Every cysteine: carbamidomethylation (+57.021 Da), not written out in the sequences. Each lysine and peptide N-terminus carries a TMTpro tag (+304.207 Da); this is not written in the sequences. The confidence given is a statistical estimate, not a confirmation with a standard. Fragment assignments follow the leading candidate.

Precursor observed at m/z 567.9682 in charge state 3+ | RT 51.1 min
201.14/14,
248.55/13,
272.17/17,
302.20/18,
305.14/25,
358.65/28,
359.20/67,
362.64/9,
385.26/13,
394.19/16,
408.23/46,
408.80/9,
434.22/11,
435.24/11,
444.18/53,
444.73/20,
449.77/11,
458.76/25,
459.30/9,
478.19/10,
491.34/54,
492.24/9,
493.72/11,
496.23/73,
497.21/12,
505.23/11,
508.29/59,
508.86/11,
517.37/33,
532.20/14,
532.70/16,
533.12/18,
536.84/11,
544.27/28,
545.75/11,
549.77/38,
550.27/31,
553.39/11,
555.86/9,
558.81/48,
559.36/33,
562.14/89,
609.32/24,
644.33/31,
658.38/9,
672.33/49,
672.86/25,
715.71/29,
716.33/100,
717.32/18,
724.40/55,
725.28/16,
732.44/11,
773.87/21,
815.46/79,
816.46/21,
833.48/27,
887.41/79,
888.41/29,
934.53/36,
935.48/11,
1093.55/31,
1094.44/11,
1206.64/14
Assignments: 272.17: y(2) +PR, 359.20: y(3) +S, 496.23: y(4) +H, 609.32: y(5) +I, 305.14: y(5) 2+, 724.40: y(6) +D, 362.64: y(6) 2+, 887.41: y(7) +Y, 444.18: y(7) 2+, 493.72: y(8) 2+ +V, 434.22: b(1) +E, 505.23: b(2) +A, 716.33: b(5) +GPG, 815.46: b(6) +V, 408.23: b(6) 2+, 1093.55: b(8) +YD, 1206.64: b(9) +I, 672.33: b(10) 2+ +H, 715.71: b(11) 2+ +S, 478.19: y(4)-H2O, 435.24: y(7)-H2O 2+, 544.27: b(3)-H2O, 562.14: p-H2O 3+, 497.21: y(4) iso1, 717.32: b(5) iso1, 725.28: y(6) iso1, 816.46: b(6) iso1, 888.41: y(7) iso1, 1094.44: b(8) iso1
First choice: EAGPGVYDIHSPR
Est. probability: 0.99
Close rivals: -
Error: +1.2 ppm
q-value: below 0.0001
Protein's organism: Streptomyces formicae

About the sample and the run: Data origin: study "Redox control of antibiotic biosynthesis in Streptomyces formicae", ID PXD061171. The sample was obtained from Streptomyces formicae. Sample conditions: material: whole-cell biomass; medium: SFM agar; time: 5 days growth. The protease used was trypsin. MS instrument: Orbitrap Eclipse | fragmentation: CID. Expect fragment mass errors of up to 0.5 m/z.